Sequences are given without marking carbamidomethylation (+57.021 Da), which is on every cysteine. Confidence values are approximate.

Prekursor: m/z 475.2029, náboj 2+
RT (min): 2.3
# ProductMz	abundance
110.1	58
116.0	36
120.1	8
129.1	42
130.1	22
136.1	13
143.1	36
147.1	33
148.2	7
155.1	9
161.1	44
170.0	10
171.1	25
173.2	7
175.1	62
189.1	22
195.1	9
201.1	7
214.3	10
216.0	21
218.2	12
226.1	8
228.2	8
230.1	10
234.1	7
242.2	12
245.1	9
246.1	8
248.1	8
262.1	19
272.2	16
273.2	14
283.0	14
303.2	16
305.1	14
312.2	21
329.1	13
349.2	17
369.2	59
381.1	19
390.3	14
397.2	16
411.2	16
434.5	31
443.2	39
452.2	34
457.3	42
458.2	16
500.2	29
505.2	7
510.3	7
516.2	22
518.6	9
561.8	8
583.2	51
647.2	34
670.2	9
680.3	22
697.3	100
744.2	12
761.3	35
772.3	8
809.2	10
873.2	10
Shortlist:
1. STNMM[+15.9949]GHR: 0.65
2. STNM[+15.9949]MGHR: 0.35
Localization is not certain.
Ion assignments for the leading candidate: H immonium = 110.1 | a2 = 161.1 | b2-H2O = 171.1 | y1 = 175.1 | b2 = 189.1 | b3 = 303.2 | y2 = 312.2 | y3 = 369.2 | y4 = 516.2 | y5 = 647.2 | y6 = 761.3

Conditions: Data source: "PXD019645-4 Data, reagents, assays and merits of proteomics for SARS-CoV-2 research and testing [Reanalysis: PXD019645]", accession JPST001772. The proteins had been digested by trypsin. Spectrometer: Orbitrap Fusion Lumos. Fragment masses are of low resolution, good to about 0.5 m/z.